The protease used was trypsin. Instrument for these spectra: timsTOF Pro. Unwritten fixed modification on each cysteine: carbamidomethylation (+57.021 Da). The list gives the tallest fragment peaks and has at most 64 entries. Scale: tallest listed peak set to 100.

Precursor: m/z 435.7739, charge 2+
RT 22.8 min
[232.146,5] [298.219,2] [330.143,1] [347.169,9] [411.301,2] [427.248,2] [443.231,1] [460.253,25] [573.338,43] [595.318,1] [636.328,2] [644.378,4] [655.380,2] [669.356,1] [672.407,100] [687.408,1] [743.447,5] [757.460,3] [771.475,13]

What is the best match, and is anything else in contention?
#1 VVVLLN(+0.98)GR, probability 98%

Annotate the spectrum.
347.169,y3
460.253,y4
573.338,y5
672.407,y6
771.475,y7
411.301,b4
330.143,y3-17
443.231,y4-17
655.380,y6-17

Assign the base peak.
m/z 672.407: y6, the last 6 residues (VLLNGR), charge 1+.

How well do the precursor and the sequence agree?
The computed m/z is 435.7740; the error is therefore -0.2 ppm.

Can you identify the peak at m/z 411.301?
mz=411.301; ion=b4; description=the first 4 residues (VVVL), charge 1+